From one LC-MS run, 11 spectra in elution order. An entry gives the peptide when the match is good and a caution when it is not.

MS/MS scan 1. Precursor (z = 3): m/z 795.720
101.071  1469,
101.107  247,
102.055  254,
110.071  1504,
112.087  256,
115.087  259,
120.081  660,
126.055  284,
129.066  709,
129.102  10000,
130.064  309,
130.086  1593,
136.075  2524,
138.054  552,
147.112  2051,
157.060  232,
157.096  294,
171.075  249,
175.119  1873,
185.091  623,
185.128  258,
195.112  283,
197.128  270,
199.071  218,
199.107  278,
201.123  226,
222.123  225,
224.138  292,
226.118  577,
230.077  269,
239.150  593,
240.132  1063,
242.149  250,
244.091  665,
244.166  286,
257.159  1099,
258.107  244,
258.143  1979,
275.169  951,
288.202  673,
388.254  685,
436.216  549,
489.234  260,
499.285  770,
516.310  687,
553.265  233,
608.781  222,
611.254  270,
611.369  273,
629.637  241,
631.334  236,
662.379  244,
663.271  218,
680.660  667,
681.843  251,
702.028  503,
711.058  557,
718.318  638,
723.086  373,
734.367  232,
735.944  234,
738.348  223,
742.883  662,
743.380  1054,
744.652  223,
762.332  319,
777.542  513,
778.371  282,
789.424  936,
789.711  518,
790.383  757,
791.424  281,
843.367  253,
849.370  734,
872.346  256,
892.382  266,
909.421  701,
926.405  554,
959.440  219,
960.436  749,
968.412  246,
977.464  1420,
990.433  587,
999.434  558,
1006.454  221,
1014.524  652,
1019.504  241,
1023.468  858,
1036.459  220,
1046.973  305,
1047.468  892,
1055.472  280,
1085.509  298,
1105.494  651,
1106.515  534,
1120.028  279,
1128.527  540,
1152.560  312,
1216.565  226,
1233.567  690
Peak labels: 147.11 (y1), 275.17 (y2), 388.25 (y3), 516.31 (y4), 631.33 (y5), 909.42 (y7), 1023.47 (y8), 1128.53 (y18^2), 977.46 (b8), 489.23 (b8^2), 553.27 (b9^2), 1233.57 (b10), 1055.47 (b17^2), 129.10 (y1-18), 130.09 (y1-17), 257.16 (y2-18), 258.14 (y2-17), 499.29 (y4-17), 1006.45 (y8-17), 199.11 (b2-17), 959.44 (b8-18), 960.44 (b8-17), 1216.57 (b10-17), 608.78 (b10-17^2), 926.41 (b15-17^2), 990.43 (b16-17^2), 1046.97 (b17-17^2), 101.11 (a1), 789.71 (precursor-17^3), 101.07 (imm. Q), 102.06 (imm. E), 112.09 (imm. R-17), 120.08 (imm. F), 136.08 (imm. Y), 1047.47 (b17-17^2+i)
Best candidate: KSVEDRFDQQKNDYDQLQK with an M+1 precursor (confidence 0.90)
Monoisotopic mass: 2383.1404 Da
Matched intensity: 55%
Cleavages seen: 11 of 18
Precursor neutral mass: 2384.138 Da (M+1 peak)

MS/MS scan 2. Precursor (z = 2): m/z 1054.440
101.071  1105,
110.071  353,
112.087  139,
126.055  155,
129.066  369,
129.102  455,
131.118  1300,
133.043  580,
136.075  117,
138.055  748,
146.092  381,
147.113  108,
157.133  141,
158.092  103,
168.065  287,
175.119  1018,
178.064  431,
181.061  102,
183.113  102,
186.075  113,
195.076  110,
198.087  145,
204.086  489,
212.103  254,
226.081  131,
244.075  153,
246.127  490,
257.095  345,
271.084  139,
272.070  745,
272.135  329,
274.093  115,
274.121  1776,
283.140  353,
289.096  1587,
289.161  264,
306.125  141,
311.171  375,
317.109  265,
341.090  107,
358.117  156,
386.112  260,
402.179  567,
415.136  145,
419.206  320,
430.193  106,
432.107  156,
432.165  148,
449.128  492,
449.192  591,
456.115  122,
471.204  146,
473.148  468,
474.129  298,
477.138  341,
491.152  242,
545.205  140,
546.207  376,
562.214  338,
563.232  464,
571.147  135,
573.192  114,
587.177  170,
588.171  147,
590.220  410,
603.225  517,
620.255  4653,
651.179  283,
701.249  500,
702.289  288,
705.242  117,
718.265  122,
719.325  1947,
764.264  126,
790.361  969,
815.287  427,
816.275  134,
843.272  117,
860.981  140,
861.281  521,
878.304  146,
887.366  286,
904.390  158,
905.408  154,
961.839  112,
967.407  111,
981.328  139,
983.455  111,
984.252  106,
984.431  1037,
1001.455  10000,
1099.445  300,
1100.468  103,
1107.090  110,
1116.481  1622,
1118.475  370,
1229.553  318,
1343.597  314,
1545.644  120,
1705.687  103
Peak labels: 175.12 (y1), 289.16 (y2), 449.19 (y3), 563.23 (y4), 620.26 (y5), 719.33 (y6), 790.36 (y7), 904.39 (y8), 1001.46 (y9), 1116.48 (y10), 1229.55 (y11), 1343.60 (y12), 1545.64 (y14), 1705.69 (y15), 274.12 (b2), 402.18 (b3), 562.21 (b4), 764.26 (b6), 878.30 (b7), 158.09 (y1-17), 272.14 (y2-17), 432.17 (y3-17), 546.21 (y4-17), 603.23 (y5-17), 702.29 (y6-17), 887.37 (y8-17), 984.43 (y9-17), 1099.45 (y10-17), 861.28 (b7-17), 246.13 (a2), 212.10 (internal PN), 283.14 (internal PNA), 289.10 (internal C[Carbamidomethyl]Q), 317.11 (internal SDN), 430.19 (internal SDNI), 449.13 (internal C[Carbamidomethyl]QC[Carbamidomethyl]), 477.14 (internal C[Carbamidomethyl]SDN), 491.15 (internal QC[Carbamidomethyl]SD), 101.07 (imm. Q), 112.09 (imm. R-17), 133.04 (imm. C(cam))
Best candidate: LC[Carbamidomethyl]QC[Carbamidomethyl]SDNIDPNAVGNC[Carbamidomethyl]NR with an M+1 precursor (confidence 0.90)
Monoisotopic mass: 2105.8677 Da
Matched intensity: 71%
Cleavages seen: 15 of 17
Precursor neutral mass: 2106.865 Da (M+1 peak)

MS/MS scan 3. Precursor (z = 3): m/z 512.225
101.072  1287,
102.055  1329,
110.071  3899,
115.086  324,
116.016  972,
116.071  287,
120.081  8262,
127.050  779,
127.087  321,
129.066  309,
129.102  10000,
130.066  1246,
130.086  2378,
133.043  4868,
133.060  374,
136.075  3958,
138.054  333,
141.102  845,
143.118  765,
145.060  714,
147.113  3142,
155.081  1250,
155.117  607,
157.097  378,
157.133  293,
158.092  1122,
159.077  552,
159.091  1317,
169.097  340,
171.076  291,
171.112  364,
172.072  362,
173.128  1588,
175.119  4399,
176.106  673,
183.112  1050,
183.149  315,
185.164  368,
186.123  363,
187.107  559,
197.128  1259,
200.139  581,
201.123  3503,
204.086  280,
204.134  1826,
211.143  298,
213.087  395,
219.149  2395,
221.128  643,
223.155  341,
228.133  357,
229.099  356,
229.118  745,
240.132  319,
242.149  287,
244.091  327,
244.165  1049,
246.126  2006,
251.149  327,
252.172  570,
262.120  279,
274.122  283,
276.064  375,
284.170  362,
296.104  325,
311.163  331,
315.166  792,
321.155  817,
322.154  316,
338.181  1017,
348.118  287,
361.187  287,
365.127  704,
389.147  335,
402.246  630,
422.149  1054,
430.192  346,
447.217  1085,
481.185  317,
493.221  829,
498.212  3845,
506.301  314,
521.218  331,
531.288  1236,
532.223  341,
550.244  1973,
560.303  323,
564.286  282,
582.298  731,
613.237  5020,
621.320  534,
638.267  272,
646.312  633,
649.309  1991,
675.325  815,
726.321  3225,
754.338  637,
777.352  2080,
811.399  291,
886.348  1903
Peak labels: 175.12 (y1), 338.18 (y2), 498.21 (y3), 613.24 (y4), 726.32 (y5), 886.35 (y6), 493.22 (b4), 550.24 (b5), 649.31 (b6), 158.09 (y1-17), 321.16 (y2-17), 481.19 (y3-17), 621.32 (a6), 262.12 (internal GFG), 361.19 (internal GFGV), 365.13 (internal C[Carbamidomethyl]GF), 389.15 (internal C[Carbamidomethyl]LD), 422.15 (internal C[Carbamidomethyl]GFG), 120.08 (imm. F), 133.04 (imm. C(cam)), 136.08 (imm. Y)
Best candidate: KC[Carbamidomethyl]GFGVC[Carbamidomethyl]LDC[Carbamidomethyl]YR (confidence 0.98)
Monoisotopic mass: 1533.6527 Da
Matched intensity: 40%
Cleavages seen: 8 of 11
Precursor neutral mass: 1533.653 Da

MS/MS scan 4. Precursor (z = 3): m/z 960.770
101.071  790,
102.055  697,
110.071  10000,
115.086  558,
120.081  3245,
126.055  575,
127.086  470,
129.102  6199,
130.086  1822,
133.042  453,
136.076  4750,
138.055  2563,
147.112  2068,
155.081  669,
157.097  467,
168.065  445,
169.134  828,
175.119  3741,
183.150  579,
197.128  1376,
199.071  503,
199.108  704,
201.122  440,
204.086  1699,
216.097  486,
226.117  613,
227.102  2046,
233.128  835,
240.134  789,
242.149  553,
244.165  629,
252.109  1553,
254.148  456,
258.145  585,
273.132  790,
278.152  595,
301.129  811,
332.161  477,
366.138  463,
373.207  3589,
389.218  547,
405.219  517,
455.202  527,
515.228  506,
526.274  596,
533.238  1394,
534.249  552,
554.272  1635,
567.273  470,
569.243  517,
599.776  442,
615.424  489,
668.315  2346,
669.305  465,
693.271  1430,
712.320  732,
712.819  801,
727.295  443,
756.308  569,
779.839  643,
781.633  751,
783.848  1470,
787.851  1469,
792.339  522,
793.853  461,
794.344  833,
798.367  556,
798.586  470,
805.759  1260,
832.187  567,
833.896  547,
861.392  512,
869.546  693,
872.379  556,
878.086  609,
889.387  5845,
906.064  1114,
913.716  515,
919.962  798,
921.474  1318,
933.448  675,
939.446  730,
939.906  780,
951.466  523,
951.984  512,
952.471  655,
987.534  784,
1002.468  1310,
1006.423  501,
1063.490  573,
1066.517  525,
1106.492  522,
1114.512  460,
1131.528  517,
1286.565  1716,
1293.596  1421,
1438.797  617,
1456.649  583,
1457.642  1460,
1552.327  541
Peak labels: 147.11 (y1), 373.21 (y3), 533.24 (y4), 693.27 (y5), 792.34 (y6), 889.39 (y7), 1002.47 (y8), 1293.60 (y10), 1456.65 (y11), 1106.49 (y17^2), 157.10 (b2), 254.15 (b3), 554.27 (b5), 668.32 (b6), 1286.57 (b11), 712.32 (b12^2), 793.85 (b13^2), 130.09 (y1-17), 258.15 (y2-18), 515.23 (y4-18), 129.10 (a2), 526.27 (a5), 127.09 (internal GP-28), 155.08 (internal GP), 169.13 (internal PV-28), 197.13 (internal PV), 199.11 (internal PE-28), 226.12 (internal PQ), 227.10 (internal PE), 242.15 (internal QL), 252.11 (internal HN), 273.13 (internal YH-28), 301.13 (internal YH), 455.20 (internal GPYH), 101.07 (imm. Q), 102.06 (imm. E), 110.07 (imm. H), 133.04 (imm. C(cam)), 136.08 (imm. Y), 712.82 (b12^2+i), 1457.64 (y11+i)
Best candidate: VGPYHNPQETYHYYQLPVC[Carbamidomethyl]C[Carbamidomethyl]PEK with an M+1 precursor (confidence 0.90)
Monoisotopic mass: 2878.2843 Da
Matched intensity: 59%
Cleavages seen: 14 of 22
Precursor neutral mass: 2879.288 Da (M+1 peak)

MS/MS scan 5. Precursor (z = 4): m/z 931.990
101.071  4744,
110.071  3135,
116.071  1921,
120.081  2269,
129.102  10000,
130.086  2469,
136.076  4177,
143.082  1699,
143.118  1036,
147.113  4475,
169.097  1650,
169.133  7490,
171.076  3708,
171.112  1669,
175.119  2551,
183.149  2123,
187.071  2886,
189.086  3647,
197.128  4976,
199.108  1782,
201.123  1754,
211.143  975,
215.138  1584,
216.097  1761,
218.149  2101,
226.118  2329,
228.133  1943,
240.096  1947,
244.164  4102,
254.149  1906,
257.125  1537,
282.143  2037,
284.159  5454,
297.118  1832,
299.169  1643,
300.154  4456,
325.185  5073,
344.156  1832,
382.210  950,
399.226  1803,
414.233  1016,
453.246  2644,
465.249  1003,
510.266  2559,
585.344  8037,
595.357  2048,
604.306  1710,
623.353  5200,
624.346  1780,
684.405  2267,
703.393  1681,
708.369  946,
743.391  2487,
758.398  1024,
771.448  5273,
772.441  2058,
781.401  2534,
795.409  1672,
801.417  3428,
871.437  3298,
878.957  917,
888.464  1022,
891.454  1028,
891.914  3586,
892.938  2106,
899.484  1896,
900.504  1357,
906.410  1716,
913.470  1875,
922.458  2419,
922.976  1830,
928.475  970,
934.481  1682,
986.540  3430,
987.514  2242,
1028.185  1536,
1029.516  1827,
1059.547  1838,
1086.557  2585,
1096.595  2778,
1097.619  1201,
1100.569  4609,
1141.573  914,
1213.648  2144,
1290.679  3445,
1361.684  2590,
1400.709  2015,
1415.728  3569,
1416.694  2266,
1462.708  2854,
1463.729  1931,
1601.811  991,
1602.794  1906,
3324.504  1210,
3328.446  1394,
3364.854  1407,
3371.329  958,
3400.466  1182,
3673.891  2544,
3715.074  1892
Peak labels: 147.11 (y1), 244.16 (y2), 585.34 (y6), 684.41 (y7), 771.45 (y8), 986.54 (y10), 1100.57 (y11), 1213.65 (y12), 1415.73 (y14), 708.37 (y14^2), 1601.81 (y16), 801.42 (y16^2), 1029.52 (y20^2), 1400.71 (y27^2), 189.09 (b2), 399.23 (b4), 129.10 (y1-18), 130.09 (y1-17), 913.47 (y18-17^2), 1141.57 (y22-18^2), 171.08 (b2-18), 284.16 (b3-18), 1361.68 (b26-17^2), 300.15 (internal Q[Deamidated]GL), 325.19 (internal PVQ), 344.16 (internal TNQ), 414.23 (internal PTSK), 101.07 (imm. Q)
Best candidate: STIPVQQ[Deamidated]GLPTSKSEITNQLSVSDINSQSVGGARPK (confidence 0.30); or STIPVQ[Deamidated]QGLPTSKSEITNQLSVSDINSQSVGGARPK (confidence 0.25); or STIPVQQGLPTSKSEITN[Deamidated]QLSVSDINSQSVGGARPK (confidence 0.15); or STIPVQQGLPTSKSEITNQLSVSDINSQSVGGARPK with an M+1 precursor (confidence 0.10)
Precursor neutral mass: 3723.931 Da

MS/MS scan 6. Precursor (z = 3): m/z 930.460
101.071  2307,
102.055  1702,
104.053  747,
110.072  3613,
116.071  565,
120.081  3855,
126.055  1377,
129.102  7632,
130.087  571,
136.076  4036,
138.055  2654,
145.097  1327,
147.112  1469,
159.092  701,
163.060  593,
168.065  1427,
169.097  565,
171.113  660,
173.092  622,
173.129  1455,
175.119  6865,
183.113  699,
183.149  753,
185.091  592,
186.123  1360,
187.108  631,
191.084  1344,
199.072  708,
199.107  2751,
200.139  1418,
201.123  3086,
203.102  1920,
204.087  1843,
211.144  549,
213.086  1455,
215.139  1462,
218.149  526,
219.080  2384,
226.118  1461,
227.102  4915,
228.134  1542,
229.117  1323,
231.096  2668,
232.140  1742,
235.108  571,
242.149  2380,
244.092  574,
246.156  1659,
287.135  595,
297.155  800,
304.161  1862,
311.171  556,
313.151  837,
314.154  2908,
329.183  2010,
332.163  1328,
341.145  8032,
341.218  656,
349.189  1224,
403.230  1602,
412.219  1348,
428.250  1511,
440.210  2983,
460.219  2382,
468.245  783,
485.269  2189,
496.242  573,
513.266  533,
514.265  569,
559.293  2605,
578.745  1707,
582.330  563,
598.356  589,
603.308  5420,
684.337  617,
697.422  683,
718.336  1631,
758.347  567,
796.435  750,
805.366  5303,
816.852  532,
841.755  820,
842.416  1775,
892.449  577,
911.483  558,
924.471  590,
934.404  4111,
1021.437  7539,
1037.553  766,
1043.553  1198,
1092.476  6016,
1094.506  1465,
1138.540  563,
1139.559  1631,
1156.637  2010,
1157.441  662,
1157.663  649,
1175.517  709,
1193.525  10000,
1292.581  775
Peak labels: 175.12 (y1), 304.16 (y2), 403.23 (y3), 603.31 (y5), 718.34 (y6), 805.37 (y7), 934.40 (y8), 1021.44 (y9), 1092.48 (y10), 1193.53 (y11), 1292.58 (y12), 219.08 (b2), 332.16 (b3), 460.22 (b4), 559.29 (b5), 1043.55 (b9), 1156.64 (b10), 287.14 (y2-17), 514.27 (y4-18), 1175.52 (y11-18), 314.15 (b3-18), 191.08 (a2), 311.17 (internal SLQ-18), 329.18 (internal SLQ), 341.15 (internal PEN), 341.22 (internal LQV), 428.25 (internal SLQV), 440.21 (internal PENV), 485.27 (internal IKEN), 101.07 (imm. Q), 102.06 (imm. E), 104.05 (imm. M)
Best candidate: MSLQVIKENLPENVTASESDAEVER with an M+1 precursor (confidence 0.80); or MSLQVIKENLPEN[Deamidated]VTASESDAEVER (confidence 0.05)
The 1 Da shift has two readings: isotope or deamidation.
Precursor neutral mass: 2788.358 Da (M+1 peak)

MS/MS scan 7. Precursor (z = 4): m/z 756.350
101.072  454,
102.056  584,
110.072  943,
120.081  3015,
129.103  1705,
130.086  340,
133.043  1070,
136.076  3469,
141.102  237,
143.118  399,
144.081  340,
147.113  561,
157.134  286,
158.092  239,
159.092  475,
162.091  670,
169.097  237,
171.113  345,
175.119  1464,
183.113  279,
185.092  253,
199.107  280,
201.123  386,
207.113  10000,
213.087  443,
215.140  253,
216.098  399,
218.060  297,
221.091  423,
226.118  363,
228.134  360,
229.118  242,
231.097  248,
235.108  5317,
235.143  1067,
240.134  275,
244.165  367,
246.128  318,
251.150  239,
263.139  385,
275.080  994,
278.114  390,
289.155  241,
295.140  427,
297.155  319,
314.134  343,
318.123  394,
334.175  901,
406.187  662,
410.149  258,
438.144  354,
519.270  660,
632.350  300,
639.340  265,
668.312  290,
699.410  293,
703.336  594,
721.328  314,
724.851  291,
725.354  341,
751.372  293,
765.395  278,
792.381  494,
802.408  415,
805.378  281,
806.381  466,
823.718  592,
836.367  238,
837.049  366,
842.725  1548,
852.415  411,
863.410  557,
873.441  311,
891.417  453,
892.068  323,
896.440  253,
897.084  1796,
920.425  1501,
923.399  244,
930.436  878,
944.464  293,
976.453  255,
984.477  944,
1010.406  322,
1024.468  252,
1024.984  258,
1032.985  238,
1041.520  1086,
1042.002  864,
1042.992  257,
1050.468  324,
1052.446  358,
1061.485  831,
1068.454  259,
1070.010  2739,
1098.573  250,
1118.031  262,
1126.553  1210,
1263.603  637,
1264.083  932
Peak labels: 175.12 (y1), 406.19 (y3), 519.27 (y4), 632.35 (y5), 792.38 (y6), 1050.47 (y8), 668.31 (y10^2), 724.85 (y11^2), 806.38 (y12^2), 863.41 (y13^2), 920.43 (y14^2), 984.48 (y15^2), 1070.01 (y17^2), 1126.55 (y18^2), 751.37 (y18^3), 823.72 (y20^3), 1263.60 (y21^2), 842.73 (y21^3), 897.08 (y22^3), 235.11 (b2), 334.18 (b3), 158.09 (y1-17), 318.12 (y2-17), 1032.99 (y16-17^2), 1061.49 (y17-17^2), 1118.03 (y18-17^2), 923.40 (b9-18), 1042.99 (b18-17^2), 207.11 (a2), 143.12 (internal LG-28), 171.11 (internal LG), 218.06 (internal GC[Carbamidomethyl]), 221.09 (internal YG), 235.14 (internal VY-28), 263.14 (internal VY), 275.08 (internal GGC[Carbamidomethyl]), 278.11 (internal NY), 438.14 (internal YGGC[Carbamidomethyl]), 102.06 (imm. E), 120.08 (imm. F), 133.04 (imm. C(cam)), 136.08 (imm. Y), 725.35 (y11^2+i)
Best candidate: SFVYGGC[Carbamidomethyl]LGNKNNYLREEEC[Carbamidomethyl]ILAC[Carbamidomethyl]R (confidence 0.90)
Monoisotopic mass: 3021.3895 Da
Matched intensity: 68%
Cleavages seen: 18 of 24
Precursor neutral mass: 3021.371 Da

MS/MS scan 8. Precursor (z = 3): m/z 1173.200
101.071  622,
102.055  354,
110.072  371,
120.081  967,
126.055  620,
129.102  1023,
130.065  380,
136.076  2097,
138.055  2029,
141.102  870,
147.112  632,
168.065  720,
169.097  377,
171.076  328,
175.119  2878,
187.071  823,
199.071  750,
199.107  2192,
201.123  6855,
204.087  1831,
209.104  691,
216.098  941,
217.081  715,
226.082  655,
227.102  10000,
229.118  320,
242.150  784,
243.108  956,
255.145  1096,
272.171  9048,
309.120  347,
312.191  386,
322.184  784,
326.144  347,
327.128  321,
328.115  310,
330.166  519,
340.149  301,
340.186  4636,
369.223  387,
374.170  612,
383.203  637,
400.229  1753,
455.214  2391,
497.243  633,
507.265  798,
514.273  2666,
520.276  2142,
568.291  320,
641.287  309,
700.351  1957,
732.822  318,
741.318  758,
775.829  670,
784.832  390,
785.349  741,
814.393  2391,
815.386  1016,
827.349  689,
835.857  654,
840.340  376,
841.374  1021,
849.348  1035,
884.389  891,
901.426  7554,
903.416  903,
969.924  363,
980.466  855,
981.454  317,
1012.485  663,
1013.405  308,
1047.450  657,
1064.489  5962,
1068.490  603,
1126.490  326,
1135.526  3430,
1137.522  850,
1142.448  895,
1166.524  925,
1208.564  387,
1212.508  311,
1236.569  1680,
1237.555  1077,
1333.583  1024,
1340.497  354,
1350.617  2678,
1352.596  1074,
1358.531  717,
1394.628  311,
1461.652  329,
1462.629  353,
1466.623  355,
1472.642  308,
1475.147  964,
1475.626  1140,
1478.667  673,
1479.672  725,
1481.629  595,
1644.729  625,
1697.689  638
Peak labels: 175.12 (y1), 272.17 (y2), 400.23 (y3), 514.27 (y4), 700.35 (y5), 814.39 (y6), 901.43 (y7), 1064.49 (y8), 1135.53 (y9), 1236.57 (y10), 1350.62 (y11), 1478.67 (y12), 1126.49 (y19^2), 1475.15 (y25^2), 1644.73 (y28^2), 229.12 (b2), 455.21 (b4), 568.29 (b5), 1208.56 (b10), 1394.63 (b12), 255.15 (y2-17), 383.20 (y3-17), 497.24 (y4-17), 884.39 (y7-17), 1047.45 (y8-17), 1333.58 (y11-17), 1461.65 (y12-17), 1466.62 (y25-17^2), 201.12 (a2), 187.07 (internal EG), 199.07 (internal ES-18), 199.11 (internal PE-28), 216.10 (internal NT), 217.08 (internal ES), 227.10 (internal PE), 242.15 (internal LQ), 243.11 (internal QN), 330.17 (internal SEL), 340.19 (internal IPE), 641.29 (internal PEREE), 101.07 (imm. Q), 102.06 (imm. E), 136.08 (imm. Y), 1479.67 (y12+i)
Best candidate: DIPELPEREEGEGEESELQNTAYSNWNQPR with an M+1 precursor (confidence 0.90)
Monoisotopic mass: 3515.5713 Da
Matched intensity: 69%
Cleavages seen: 18 of 29
Precursor neutral mass: 3516.578 Da (M+1 peak)

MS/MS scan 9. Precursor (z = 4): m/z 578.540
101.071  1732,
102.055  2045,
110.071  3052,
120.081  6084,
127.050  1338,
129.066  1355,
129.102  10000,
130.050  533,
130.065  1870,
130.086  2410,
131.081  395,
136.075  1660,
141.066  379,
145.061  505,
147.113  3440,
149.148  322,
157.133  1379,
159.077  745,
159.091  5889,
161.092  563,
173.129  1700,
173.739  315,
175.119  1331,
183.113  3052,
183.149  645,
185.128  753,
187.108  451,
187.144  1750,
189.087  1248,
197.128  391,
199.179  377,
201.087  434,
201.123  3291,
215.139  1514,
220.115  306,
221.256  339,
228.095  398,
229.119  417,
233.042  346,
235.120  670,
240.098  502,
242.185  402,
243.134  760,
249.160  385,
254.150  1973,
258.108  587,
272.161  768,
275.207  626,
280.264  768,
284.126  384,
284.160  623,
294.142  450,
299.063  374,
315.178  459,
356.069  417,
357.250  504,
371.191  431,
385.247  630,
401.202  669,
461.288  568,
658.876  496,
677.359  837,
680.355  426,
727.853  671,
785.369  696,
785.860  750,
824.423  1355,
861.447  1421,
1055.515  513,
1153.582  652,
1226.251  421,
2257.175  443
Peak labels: 147.11 (y1), 275.21 (y2), 461.29 (y3), 677.36 (y5), 824.42 (y6), 1153.58 (y9), 727.85 (y11^2), 785.37 (y12^2), 1055.52 (y17^2), 201.12 (b2), 272.16 (b3), 385.25 (b4), 129.10 (y1-18), 130.09 (y1-17), 183.11 (b2-18), 254.15 (b3-18), 173.13 (a2), 357.25 (a4), 131.08 (internal SA-28), 141.07 (internal SA-18), 157.13 (internal AL-28), 159.08 (internal SA), 185.13 (internal AL), 215.14 (internal LE-28), 240.10 (internal EQ-18), 243.13 (internal LE), 258.11 (internal EQ), 315.18 (internal WK), 371.19 (internal LEQ), 401.20 (internal SALE), 101.07 (imm. Q), 102.06 (imm. E), 120.08 (imm. F), 159.09 (imm. W)
Best candidate: ISALEQVDDWSNKFSEWKK with an M+1 precursor (confidence 0.90)
Monoisotopic mass: 2309.1328 Da
Matched intensity: 67%
Cleavages seen: 11 of 18
Precursor neutral mass: 2310.131 Da (M+1 peak)

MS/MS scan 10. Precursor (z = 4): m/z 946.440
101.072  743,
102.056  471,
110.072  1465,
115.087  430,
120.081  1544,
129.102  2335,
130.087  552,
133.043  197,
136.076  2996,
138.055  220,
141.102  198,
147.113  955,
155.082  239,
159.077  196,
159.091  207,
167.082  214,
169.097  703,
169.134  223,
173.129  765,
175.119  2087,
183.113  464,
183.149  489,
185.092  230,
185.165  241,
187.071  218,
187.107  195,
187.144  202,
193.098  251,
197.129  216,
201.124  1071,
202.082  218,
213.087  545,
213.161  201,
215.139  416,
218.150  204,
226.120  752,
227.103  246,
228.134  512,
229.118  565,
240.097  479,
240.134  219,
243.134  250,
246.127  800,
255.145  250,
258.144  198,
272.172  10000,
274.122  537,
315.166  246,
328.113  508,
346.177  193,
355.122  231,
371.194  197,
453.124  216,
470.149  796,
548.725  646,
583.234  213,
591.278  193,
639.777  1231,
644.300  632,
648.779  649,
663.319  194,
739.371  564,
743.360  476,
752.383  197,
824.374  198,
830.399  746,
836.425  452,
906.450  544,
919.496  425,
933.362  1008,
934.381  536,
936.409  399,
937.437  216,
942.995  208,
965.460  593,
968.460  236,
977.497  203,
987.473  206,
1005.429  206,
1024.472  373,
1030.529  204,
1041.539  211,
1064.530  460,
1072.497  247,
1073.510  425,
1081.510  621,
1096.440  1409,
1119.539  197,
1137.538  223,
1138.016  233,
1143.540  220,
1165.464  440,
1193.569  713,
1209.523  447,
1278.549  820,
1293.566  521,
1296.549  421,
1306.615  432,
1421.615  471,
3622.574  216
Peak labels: 175.12 (y1), 272.17 (y2), 644.30 (y5), 743.36 (y6), 830.40 (y7), 1072.50 (y9), 1143.54 (y10), 1306.62 (y11), 1421.62 (y12), 274.12 (b2), 1096.44 (b8), 548.73 (b8^2), 1209.52 (b9), 1296.55 (b10), 648.78 (b10^2), 255.15 (y2-17), 1278.55 (b10-18), 639.78 (b10-18^2), 133.04 (a1), 246.13 (a2), 169.10 (internal SV-18), 173.13 (internal IS-28), 183.11 (internal IS-18), 185.09 (internal DP-28), 185.17 (internal LV-28), 187.11 (internal SV), 201.12 (internal IS), 202.08 (internal NS), 213.09 (internal DP), 213.16 (internal LV), 228.13 (internal LN), 240.13 (internal SGL-18), 258.14 (internal SGL), 315.17 (internal LNS), 101.07 (imm. Q), 102.06 (imm. E), 110.07 (imm. H), 136.08 (imm. Y)
Best candidate: C[Carbamidomethyl]LYTHEEYISLVLNSGSGLSHDYANQSVQEDPR with an M+1 precursor (confidence 0.55); or C[Carbamidomethyl]LYTHEEYISLVLN[Deamidated]SGSGLSHDYANQSVQEDPR (confidence 0.35)
The 1 Da shift has two readings: isotope or deamidation.
Precursor neutral mass: 3781.731 Da (M+1 peak)

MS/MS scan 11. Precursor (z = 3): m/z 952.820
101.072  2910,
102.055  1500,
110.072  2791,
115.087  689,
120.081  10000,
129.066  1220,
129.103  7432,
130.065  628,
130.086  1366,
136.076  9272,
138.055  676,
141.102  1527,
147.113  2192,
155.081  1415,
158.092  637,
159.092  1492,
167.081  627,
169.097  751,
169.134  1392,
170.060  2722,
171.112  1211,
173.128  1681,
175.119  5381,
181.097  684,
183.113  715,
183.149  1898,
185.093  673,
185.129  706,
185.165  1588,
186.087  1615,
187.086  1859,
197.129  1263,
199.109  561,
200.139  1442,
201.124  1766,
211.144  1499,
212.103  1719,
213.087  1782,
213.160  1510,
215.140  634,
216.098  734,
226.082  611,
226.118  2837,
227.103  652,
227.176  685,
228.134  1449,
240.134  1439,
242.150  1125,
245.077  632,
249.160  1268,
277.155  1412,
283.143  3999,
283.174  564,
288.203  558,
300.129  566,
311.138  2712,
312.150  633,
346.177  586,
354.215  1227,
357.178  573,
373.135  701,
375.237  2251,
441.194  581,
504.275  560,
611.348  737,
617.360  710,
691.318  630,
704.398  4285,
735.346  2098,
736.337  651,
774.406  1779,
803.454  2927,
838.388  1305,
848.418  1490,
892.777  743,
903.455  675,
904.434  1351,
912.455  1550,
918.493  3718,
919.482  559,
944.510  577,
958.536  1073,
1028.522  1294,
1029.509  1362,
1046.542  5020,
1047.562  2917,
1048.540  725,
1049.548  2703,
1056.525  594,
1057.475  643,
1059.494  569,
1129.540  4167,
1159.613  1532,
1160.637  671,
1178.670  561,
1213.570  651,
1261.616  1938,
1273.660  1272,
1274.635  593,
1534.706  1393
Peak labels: 175.12 (y1), 288.20 (y2), 375.24 (y3), 504.28 (y4), 617.36 (y5), 704.40 (y6), 803.45 (y7), 918.49 (y8), 1046.54 (y9), 1159.61 (y10), 1274.64 (y11), 1273.66 (y23^2), 311.14 (b2), 1213.57 (b10), 158.09 (y1-17), 1028.52 (y9-18), 1029.51 (y9-17), 283.14 (a2), 242.15 (internal LAG), 354.22 (internal PQK), 357.18 (internal QN[Deamidated]I), 611.35 (internal PQKGSI), 101.07 (imm. Q), 102.06 (imm. E), 120.08 (imm. F), 136.08 (imm. Y)
Best candidate: FYEPQKGSIYLAGQN[Deamidated]IQDVSLESLR (confidence 0.55); or FYEPQKGSIYLAGQ[Deamidated]NIQDVSLESLR (confidence 0.30); or FYEPQKGSIYLAGQNIQDVSLESLR with an M+1 precursor (confidence 0.10); or FYEPQ[Deamidated]KGSIYLAGQNIQDVSLESLR (confidence 0.05)
Precursor neutral mass: 2855.438 Da

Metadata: Material from Homo sapiens was analysed. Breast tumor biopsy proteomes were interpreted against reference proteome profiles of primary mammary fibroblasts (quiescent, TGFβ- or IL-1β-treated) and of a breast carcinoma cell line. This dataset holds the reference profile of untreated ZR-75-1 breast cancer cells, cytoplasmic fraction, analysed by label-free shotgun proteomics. Experimental condition: strain: ZR-75-1; material: cultured breast cancer cells; health: breast carcinoma cell line; method: label-free LC-MS/MS, Q Exactive. The proteins were cleaved with trypsin. Tandem mass spectra were obtained by HCD.